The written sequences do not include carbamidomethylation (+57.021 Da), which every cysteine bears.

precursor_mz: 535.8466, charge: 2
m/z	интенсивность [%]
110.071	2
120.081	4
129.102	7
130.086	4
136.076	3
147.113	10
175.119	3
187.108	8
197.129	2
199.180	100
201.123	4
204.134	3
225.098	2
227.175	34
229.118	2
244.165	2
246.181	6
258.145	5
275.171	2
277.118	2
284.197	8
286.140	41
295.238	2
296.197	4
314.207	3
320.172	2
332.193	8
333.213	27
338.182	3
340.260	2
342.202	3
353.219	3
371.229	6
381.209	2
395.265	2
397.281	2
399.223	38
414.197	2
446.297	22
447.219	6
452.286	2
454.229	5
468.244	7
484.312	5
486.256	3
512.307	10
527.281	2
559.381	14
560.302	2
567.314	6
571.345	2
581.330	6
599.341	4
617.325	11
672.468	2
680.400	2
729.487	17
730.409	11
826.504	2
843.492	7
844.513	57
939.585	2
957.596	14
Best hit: IIN[+0.9840]GIIISVK
Est. probability: 99%
Modifications: deamidation on N3; Monoisotopic mass: 1069.6747 Da; Mass error: +3.7 ppm; Explained intensity: 77%; Bonds covered: 9 of 9; Protein: Voltage-gated hydrogen channel 1 (HVCN1, Q96D96); Location: 212-221; Measured neutral mass: 1069.679 Da; Order not fixed by the main ion series: none
Ion assignments:
  129.102 y1-H2O
  130.086 y1-NH3
  147.113 y1
  187.108 internal-SV
  199.180 a2
  201.123 internal-IS
  227.175 b2
  229.118 internal-IN[+0.9840]
  246.181 y2
  284.197 internal-GII
  286.140 internal-IN[+0.9840]G
  314.207 a3
  333.213 y3
  340.260 internal-III
  342.202 b3
  371.229 a4
  381.209 b4-H2O
  397.281 internal-GIII
  399.223 b4
  446.297 y4
  484.312 a5
  512.307 b5
  559.381 y5
  672.468 y6
  729.487 y7
  826.504 y8-H2O
  844.513 y8
  939.585 y9-H2O
  957.596 y9

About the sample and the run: Derived from Homo sapiens. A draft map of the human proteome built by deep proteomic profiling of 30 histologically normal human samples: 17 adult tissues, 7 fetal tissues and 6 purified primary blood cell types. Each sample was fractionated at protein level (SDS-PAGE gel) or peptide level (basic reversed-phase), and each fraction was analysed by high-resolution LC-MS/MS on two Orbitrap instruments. Conditions of this sample: clinical group: histologically normal; time: adult; material: B cells; extract: basic reversed-phase peptide fractionation; method: basic reversed-phase fractionation, LTQ Orbitrap Elite; fraction: 06. Protease for the digest: trypsin. Precursor fragmentation: HCD.